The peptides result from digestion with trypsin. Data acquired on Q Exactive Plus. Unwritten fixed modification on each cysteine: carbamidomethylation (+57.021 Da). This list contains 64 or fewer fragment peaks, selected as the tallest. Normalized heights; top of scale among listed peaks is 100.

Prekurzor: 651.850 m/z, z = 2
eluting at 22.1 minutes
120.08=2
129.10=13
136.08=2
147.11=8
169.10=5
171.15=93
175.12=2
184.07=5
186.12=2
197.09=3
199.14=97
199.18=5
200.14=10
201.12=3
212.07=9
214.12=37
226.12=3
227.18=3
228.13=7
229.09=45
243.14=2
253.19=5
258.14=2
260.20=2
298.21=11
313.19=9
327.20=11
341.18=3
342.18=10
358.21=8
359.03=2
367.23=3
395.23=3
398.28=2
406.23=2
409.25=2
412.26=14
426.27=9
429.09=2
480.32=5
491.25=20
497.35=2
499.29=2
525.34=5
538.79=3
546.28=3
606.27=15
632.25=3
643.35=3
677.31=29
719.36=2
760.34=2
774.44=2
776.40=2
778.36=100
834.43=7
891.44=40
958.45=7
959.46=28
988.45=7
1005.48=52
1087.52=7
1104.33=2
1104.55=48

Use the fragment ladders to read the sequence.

The precursor ion at m/z 651.850 carries charge 2+, so its neutral mass is 1301.685 Da.

y ladder, read from the C-terminal end, beginning with water plus a proton (19.018):
y1 147.11: +128.09 = K
y 491.25: +344.14 = an open gap
y 606.27: +115.02 = D
y 677.31: +71.04 = A
y 778.36: +101.05 = T
y 891.44: +113.08 = L/I
y 1005.48: +114.04 = N
y 1104.55: +99.07 = V
Step from the final y ion to the whole peptide (MH+): 198.14 = tentatively V + V

b ladder, read from the N-terminal end, beginning with a proton (1.007):
b2 199.14: +198.13 = tentatively V + V
b3 298.21: +99.07 = V
b4 412.26: +114.05 = N
b5 525.34: +113.08 = L/I

That gives <198.13>VNLTAD<344.14>K; these steps do not settle the rest. Read L as L or I.

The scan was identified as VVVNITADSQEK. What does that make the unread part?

- VV: calculated 198.137, observed 198.13
- SQE: calculated 344.133, observed 344.14
Total: 1301.683 Da calculated, 1301.685 Da from the precursor.

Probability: 0.99
Interpreted peaks: {"y7": 778.36, "b2": 199.14, "a2": 171.15, "y9": 1005.48, "y10": 1104.55, "y8": 891.44, "internal-VN": 214.12, "y6": 677.31, "y4": 491.25, "y5": 606.27, "b4": 412.26, "y1-H2O": 129.10, "b3": 298.21, "internal-VNI": 327.20, "internal-NI-CO": 200.14, "internal-VVN": 313.19, "internal-VVNI": 426.27, "y1": 147.11, "y10-NH3": 1087.52, "y9-NH3": 988.45, "internal-NI": 228.13, "b5": 525.34, "b4-NH3": 395.23, "y2-H2O": 258.14, "internal-VN-CO": 186.12, "a5": 497.35}